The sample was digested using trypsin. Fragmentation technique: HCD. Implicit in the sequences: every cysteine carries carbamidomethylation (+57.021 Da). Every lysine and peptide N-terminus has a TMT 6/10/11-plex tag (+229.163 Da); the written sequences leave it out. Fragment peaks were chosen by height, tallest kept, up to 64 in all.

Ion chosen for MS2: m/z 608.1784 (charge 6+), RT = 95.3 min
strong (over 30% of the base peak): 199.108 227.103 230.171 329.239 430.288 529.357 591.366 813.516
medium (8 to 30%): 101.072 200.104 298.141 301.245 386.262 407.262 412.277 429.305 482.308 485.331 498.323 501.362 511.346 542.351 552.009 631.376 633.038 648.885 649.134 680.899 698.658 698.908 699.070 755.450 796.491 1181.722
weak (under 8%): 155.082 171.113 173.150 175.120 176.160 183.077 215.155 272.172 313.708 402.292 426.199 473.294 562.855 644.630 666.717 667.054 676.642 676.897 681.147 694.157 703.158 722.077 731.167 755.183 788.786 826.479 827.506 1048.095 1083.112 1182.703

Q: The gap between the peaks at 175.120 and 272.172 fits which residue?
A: A residue mass of 97.053, that of proline (P), matches the observed gap of 97.052.

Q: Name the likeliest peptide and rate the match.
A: VTVPEAQAKS(+79.97)PTAGDKDGPTLPSKPR
Estimated confidence: 95%

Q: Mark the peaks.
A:
- y1 +R, 175.120
- y2 +P, 272.172
- y5 +PSK, 813.516
- y5 2+, 407.262
- y8 2+ +PTL, 562.855
- y9 +G, 1181.722
- y9 2+, 591.366
- y10 2+ +D, 648.885
- y11 2+ +K, 827.506
- y11 3+, 552.009
- y14 3+ +AGD, 633.038
- y15 3+ +T, 666.717
- y16 2+ +P, 1048.095
- y16 3+, 699.070
- b1 +V, 329.239
- b2 +T, 430.288
- b3 +V, 529.357
- b5 +PE, 755.450
- y5-NH3, 796.491
- b2-H2O, 412.277
- b3-H2O, 511.346
- a1, 301.245
- a2, 402.292
- a3, 501.362
- internal GP, 155.082
- internal PT-CO, 171.113
- internal PT, 199.108
- internal AQ, 200.104
- internal PE, 227.103
- internal PEA, 298.141
- internal PEAQ, 426.199
- internal AK, 429.305
- internal DK, 473.294
- internal PSK, 542.351
- imm(Q), 101.072
- tag ion, 230.171
- y15 3+ isotope, 667.054

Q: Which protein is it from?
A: Sodium/potassium/calcium exchanger 2 (Slc24a2, Q8BUN9), residues 303 to 328.